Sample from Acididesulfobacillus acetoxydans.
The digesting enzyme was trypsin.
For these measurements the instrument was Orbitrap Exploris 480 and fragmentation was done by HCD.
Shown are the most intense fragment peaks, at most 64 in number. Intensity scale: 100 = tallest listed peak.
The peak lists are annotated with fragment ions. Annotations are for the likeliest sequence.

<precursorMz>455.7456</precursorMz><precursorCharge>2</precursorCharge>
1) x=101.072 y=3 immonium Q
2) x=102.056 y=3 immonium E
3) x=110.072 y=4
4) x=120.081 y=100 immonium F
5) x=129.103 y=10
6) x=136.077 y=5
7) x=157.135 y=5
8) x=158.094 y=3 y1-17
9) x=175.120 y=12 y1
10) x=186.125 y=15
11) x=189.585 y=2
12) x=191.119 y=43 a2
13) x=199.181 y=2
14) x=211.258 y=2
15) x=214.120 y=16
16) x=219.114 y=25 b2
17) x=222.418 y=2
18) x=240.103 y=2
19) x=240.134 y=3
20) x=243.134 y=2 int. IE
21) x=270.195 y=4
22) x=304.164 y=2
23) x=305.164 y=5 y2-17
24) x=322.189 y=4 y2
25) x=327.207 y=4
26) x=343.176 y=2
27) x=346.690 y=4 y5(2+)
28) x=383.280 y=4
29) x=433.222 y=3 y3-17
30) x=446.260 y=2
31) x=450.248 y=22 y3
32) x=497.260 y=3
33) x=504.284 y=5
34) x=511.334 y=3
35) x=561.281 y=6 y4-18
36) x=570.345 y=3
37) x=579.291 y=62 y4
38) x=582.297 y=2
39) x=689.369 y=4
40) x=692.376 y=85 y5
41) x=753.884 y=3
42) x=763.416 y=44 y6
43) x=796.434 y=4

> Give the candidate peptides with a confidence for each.
1. FAIEQFR, 99%

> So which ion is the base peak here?
The peak at m/z 120.081 comes from immonium F, that is, the immonium ion of phenylalanine.

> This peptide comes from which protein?
Glycerol-3-phosphate responsive antiterminator (DEACI_1300, A0A8S0XVW6), residues 144 to 150.

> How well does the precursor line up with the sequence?
By calculation the m/z is 455.7427, which means an error of +6.4 ppm.